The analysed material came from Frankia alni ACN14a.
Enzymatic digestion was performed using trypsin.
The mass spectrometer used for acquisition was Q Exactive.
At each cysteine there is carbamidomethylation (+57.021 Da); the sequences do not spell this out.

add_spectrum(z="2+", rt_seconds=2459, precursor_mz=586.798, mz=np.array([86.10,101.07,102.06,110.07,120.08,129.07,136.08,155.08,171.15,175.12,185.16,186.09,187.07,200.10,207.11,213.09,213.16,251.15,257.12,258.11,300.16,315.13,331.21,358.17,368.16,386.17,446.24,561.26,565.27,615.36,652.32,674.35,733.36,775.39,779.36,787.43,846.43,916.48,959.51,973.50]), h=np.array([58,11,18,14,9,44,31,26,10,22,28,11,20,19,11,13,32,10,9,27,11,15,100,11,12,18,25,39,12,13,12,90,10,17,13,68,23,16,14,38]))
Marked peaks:
86.10  immonium L/I
101.07  a2
102.06  immonium E
129.07  b2
186.09  internal GAG
187.07  internal GE
200.10  b3
257.12  b4
258.11  internal AGE
300.16  internal GEI
315.13  internal GAGE
331.21  y3
358.17  a5
368.16  b5-H2O
386.17  b5
446.24  y4
561.26  y5
674.35  y6
787.43  y7
916.48  y8
973.50  y9
Possible peptides: {"AGAGEILDDVRG": "very strong, 99%"}
Formula: C48H81N15O19
Bonds covered: 8 of 11
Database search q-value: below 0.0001
Species: Frankia alni